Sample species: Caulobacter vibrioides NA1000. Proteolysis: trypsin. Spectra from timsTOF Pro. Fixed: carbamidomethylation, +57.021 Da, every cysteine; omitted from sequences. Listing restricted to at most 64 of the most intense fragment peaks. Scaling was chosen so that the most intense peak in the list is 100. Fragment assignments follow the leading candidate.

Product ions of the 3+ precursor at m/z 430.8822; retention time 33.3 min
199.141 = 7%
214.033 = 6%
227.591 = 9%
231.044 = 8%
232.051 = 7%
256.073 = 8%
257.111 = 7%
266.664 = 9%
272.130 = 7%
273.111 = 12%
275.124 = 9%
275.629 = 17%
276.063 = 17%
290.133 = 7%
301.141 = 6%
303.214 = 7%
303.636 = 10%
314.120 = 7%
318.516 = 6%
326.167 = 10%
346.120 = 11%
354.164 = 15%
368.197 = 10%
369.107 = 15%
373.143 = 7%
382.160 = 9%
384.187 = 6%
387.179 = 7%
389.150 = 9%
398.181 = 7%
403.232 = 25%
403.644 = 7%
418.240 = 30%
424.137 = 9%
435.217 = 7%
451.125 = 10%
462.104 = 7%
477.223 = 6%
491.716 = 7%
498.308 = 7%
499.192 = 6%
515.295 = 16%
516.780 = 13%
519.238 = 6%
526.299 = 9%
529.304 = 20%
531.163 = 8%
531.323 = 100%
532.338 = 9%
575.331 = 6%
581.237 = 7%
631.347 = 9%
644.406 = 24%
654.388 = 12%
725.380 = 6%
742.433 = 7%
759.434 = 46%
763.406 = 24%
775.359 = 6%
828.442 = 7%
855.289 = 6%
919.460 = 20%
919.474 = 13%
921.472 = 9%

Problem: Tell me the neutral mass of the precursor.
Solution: 1289.625 Da, the result of (m/z minus 1.00728) times 3.

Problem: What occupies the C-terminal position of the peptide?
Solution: K = lysine.

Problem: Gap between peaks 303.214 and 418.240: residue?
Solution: The gap equals 115.026 and corresponds to aspartate (D), which has a residue mass of 115.027.

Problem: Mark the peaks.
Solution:
303.214 → y2
354.164 → b3-H2O
389.150 → internal LCD
418.240 → y3
516.780 → y8++
531.323 → y4
644.406 → y5
759.434 → y6
919.460 → y7

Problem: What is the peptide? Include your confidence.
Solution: EELCDILDRK
Estimated probability: 99%

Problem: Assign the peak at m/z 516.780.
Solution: That peak, m/z 516.780, is y8++: the last 8 residues (LCDILDRK), charge 2+.

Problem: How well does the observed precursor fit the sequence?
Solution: Theory gives m/z 430.8835; the error is then -2.9 ppm.

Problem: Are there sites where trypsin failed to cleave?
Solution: The peptide has 1, after R9.

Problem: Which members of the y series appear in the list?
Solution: y2, y3, y4, y5, y6, y7 and y8.